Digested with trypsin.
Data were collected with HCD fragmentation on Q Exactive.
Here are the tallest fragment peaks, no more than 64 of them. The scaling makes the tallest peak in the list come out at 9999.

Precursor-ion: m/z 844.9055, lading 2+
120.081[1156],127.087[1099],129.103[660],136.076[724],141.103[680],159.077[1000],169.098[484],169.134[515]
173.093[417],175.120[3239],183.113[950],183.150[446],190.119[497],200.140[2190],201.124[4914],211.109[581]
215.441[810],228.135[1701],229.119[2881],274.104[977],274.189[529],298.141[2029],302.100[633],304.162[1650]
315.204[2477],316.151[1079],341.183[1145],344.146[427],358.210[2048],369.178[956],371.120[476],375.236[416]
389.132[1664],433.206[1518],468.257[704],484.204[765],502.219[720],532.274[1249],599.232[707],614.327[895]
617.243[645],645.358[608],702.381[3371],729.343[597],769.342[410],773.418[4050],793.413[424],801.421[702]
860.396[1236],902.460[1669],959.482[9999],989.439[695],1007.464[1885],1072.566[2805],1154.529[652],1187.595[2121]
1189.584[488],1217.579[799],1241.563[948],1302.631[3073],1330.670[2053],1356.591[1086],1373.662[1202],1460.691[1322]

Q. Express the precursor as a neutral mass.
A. Take the m/z, subtract 1.00728, multiply what remains by 2, and you get 1687.796 Da.

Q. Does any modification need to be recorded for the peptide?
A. No reportable modification.

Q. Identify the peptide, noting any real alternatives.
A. DLSADDLGEAGLVEER (confidence 0.99)

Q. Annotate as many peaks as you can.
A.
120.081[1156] [?],127.087[1099] [?],129.103[660] [?],136.076[724] [?],141.103[680] [?],159.077[1000] [internal SA],169.098[484] [?],169.134[515] [?]
173.093[417] [?],175.120[3239] [y1],183.113[950] [?],183.150[446] [?],190.119[497] [?],200.140[2190] [?],201.124[4914] [a2],211.109[581] [b2-H2O]
215.441[810] [?],228.135[1701] [?],229.119[2881] [b2],274.104[977] [internal SAD],274.189[529] [?],298.141[2029] [b3-H2O],302.100[633] [internal ADD],304.162[1650] [y2]
315.204[2477] [?],316.151[1079] [b3],341.183[1145] [?],344.146[427] [internal DDL],358.210[2048] [?],369.178[956] [b4-H2O],371.120[476] [?],375.236[416] [?]
389.132[1664] [internal SADD],433.206[1518] [y3],468.257[704] [?],484.204[765] [b5-H2O],502.219[720] [b5],532.274[1249] [y4],599.232[707] [b6-H2O],614.327[895] [?]
617.243[645] [b6],645.358[608] [y5],702.381[3371] [y6],729.343[597] [?],769.342[410] [b8-H2O],773.418[4050] [y7],793.413[424] [?],801.421[702] [?]
860.396[1236] [?],902.460[1669] [y8],959.482[9999] [y9],989.439[695] [?],1007.464[1885] [?],1072.566[2805] [y10],1154.529[652] [?],1187.595[2121] [y11]
1189.584[488] [?],1217.579[799] [?],1241.563[948] [?],1302.631[3073] [y12],1330.670[2053] [?],1356.591[1086] [?],1373.662[1202] [y13],1460.691[1322] [y14]

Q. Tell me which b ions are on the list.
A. b2, b3, b5 and b6.